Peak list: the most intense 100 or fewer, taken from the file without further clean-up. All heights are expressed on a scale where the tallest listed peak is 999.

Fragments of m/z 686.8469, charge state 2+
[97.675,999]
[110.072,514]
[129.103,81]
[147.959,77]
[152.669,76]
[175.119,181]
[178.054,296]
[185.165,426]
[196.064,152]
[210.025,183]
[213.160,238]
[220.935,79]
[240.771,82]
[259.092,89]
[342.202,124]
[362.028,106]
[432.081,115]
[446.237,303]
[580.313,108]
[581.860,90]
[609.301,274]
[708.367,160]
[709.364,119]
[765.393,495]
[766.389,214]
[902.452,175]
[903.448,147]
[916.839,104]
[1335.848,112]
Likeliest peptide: LVEEHGVYPSSR
Confidence in the match: 99%
Modifications: none | Elemental formula: C60H93N17O20 | Calculated mass: 1371.6783 Da | Explained intensity: 53% | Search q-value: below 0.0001 | From protein: Uncharacterized protein (LtaPh_1415400, A0A640KCN8) | Residues: 179-190 | Protein's organism: Leishmania tarentolae
Assigned peaks:
175.119 → y1
446.237 → y4
609.301 → y5
708.367 → y6
765.393 → y7
902.452 → y8
213.160 → b2
342.202 → b3
185.165 → a2
259.092 → int(EE)
110.072 → imm H
709.364 → y6 M+1
903.448 → y8 M+1

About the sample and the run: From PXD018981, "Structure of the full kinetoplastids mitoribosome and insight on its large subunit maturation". The study covers Leishmania tarentolae and Trypanosoma cruzi cruzi. Proteins were proteolysed with trypsin. Instrument = Q Exactive; fragmentation = HCD.